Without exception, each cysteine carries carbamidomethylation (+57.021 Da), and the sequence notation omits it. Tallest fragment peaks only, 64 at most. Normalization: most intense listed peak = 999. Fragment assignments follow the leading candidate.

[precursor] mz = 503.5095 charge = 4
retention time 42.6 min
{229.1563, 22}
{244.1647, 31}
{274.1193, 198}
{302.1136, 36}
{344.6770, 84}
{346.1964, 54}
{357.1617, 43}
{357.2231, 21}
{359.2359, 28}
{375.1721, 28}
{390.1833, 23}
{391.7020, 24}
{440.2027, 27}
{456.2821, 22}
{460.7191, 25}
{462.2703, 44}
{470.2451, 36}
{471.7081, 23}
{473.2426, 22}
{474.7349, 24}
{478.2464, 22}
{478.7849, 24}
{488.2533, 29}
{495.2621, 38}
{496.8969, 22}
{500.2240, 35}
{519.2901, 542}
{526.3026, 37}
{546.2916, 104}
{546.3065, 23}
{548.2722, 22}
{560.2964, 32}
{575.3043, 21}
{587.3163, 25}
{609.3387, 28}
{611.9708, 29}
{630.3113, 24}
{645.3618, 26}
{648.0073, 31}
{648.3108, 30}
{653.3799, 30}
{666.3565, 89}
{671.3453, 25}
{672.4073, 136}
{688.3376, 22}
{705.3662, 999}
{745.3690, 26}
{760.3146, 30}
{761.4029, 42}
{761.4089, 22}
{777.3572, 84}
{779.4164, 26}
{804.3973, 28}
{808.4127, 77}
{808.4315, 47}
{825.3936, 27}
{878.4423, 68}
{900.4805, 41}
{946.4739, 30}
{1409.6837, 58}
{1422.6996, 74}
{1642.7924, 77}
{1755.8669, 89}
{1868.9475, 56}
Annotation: 546.2916 y4+ | 1755.8669 y14+ | 1642.7924 y13+ | 808.4127 y6+ | 1422.6996 y11+ | 878.4423 y14++ | 1868.9475 y15+ | 645.3618 y5+ | 548.2722 y13+++ | 473.2426 y7++
Candidates, best first:
1. AALLGYKDYAHYVLEER - fairly high
Modifications: none
Molecular formula: C93H139N23O27
Calculated mass: 2010.0211 Da
Explained intensity: 15%
Species: Chryseobacterium nematophagum
Observed mass: 2010.009 Da
Order not fixed by the main ion series: G5-Y6, K7-A10, L14-R17

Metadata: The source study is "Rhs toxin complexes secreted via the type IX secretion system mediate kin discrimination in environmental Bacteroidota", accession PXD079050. The sample was prepared from Chryseobacterium nematophagum. Recorded for this sample: material: culture supernatant (secreted proteins); genotype: wild type; time: overnight culture; extract: TCA precipitation. The digestion used trypsin. Instrument | timsTOF HT.